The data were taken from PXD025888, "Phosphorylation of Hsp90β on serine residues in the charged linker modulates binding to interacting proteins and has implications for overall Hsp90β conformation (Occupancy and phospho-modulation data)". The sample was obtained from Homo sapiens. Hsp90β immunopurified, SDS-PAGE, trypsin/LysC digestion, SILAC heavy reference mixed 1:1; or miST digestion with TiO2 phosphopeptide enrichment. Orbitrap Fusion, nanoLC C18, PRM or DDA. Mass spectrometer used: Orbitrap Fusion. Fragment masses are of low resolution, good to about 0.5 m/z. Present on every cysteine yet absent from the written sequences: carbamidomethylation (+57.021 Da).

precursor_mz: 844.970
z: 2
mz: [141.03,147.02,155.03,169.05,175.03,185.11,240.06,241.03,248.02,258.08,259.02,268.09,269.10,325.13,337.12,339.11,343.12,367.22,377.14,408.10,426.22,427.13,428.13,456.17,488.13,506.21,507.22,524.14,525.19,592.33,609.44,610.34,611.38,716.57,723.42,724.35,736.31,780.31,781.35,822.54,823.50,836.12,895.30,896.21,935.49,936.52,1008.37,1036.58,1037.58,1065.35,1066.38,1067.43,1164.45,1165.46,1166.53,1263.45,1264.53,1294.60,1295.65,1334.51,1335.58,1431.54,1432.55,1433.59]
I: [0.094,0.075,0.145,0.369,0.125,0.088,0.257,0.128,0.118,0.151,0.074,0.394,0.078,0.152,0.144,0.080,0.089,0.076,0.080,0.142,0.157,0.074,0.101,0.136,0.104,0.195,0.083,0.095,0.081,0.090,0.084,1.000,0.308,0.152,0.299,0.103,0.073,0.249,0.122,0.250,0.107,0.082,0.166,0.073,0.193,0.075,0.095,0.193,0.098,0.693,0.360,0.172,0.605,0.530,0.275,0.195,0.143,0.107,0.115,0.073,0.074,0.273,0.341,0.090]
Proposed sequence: EEK[Label:13C(6)15N(2)]EETLVIPSTGIK[Label:13C(6)15N(2)] (prob. 99%)
Calculated monoisotopic mass: 1687.9215 Da | Matched intensity: 43% | Backbone bonds with an ion: 13 of 14 | Source protein: Protein LTV1 homolog (LTV1, Q96GA3) | Residues: 94-108 | Taxon: Homo sapiens | Neutral mass: 1687.925 Da
Assigned peaks:
155.03	y1
259.02	b2
268.09	y2
325.13	y3
367.22	a3
377.14	b3-H2O
408.10	y4-H2O
426.22	y4
506.21	b4-H2O
524.14	b4
592.33	y6-H2O
610.34	y6
611.38	y6 iso1
723.42	y7
724.35	y7 iso1
736.31	b6-H2O
780.31	y14++
822.54	y8
823.50	y8 iso1
836.12	p-H2O++
935.49	y9
936.52	y9 iso1
1036.58	y10
1037.58	y10 iso1
1263.45	b11
1264.53	b11 iso1
1294.60	y12